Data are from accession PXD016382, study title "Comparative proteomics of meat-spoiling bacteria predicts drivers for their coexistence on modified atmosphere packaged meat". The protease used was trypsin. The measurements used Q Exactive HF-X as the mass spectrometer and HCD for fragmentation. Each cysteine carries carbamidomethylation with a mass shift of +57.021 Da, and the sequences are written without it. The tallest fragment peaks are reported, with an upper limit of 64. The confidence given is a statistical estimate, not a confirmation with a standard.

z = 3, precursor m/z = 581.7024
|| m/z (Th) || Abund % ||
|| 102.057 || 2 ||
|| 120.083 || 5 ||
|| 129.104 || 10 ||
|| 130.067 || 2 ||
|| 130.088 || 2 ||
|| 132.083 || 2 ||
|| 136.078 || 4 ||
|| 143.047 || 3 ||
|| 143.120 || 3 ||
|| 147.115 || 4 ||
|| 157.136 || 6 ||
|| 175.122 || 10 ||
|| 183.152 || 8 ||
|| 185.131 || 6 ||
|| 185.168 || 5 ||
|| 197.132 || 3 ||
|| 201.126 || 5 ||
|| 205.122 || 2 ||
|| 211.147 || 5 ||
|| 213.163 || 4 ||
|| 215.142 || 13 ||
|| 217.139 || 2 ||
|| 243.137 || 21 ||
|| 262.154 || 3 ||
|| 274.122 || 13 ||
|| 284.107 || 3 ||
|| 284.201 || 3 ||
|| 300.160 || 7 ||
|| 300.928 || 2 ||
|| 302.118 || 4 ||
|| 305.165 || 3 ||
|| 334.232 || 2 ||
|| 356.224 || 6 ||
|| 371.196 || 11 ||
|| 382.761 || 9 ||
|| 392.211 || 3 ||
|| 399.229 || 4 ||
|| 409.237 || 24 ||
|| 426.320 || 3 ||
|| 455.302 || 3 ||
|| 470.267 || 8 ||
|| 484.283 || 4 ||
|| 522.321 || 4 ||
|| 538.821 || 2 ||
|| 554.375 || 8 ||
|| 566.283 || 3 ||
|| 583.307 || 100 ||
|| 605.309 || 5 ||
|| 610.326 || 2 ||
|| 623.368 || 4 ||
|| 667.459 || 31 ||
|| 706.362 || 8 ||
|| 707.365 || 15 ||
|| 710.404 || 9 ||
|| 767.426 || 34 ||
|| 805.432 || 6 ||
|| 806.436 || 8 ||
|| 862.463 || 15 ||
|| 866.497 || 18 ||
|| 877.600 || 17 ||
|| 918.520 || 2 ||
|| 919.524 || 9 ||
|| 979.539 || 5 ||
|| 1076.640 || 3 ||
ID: KNLVVLPIVGSTIPHR
P(correct): 99%
Next best: none close
PTMs: none; Bond coverage: 11 of 15; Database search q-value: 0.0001; Protein: Small ribosomal subunit protein uS5 (rpsE, A0A1D2L5F4); Location: 70-85; Order not shown by the fragments: K1-V4, P14-H15
Peak labels:
175.122 y1
409.237 y3
205.122 y3 2+
522.321 y4
623.368 y5
710.404 y6
767.426 y7
866.497 y8
1076.640 y10
538.821 y10 2+
455.302 b4
554.375 b5
667.459 b6
334.232 b6 2+
382.761 b7 2+
877.600 b8
392.211 y3-NH3
399.229 int(STIP)
Looks chimeric with: LELVTGEFPR/2 at m/z 580.83, with b2 243.137, b3 356.224, y5 605.309, y6 706.362, y7 805.432, y8 918.520